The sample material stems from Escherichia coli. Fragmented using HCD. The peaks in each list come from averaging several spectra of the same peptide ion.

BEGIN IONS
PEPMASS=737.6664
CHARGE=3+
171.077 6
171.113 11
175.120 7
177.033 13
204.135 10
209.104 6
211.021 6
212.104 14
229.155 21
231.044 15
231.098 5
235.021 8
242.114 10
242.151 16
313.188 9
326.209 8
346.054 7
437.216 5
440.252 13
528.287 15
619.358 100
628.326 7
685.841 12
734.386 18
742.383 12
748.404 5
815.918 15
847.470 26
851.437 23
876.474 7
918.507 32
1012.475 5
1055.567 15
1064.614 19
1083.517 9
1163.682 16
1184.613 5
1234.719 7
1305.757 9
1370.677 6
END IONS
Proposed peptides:
1. TC(+305.07)AFIDAEHALDPIYAR | 99%
Modifications: glutathionylation on C2
Chemical formula: C95H143N25O32S2
Explained intensity: 55%
Protein match: Protein RecA (recA, P0A7G6)
Taxon: Escherichia coli
Order taken from the database: T1-C2, P13-A16
Peaks accounted for:
ion	m/z
y1	175.120
int(HA)	209.104
int(HALD)	437.216
y9++	528.287
y5	619.358
y11++	628.326
y12++	685.841
y6	734.386
y13++	742.383
y14++	815.918
y7	847.470
y15++	851.437
y8	918.507
y9	1055.567
y10	1184.613
y12	1370.677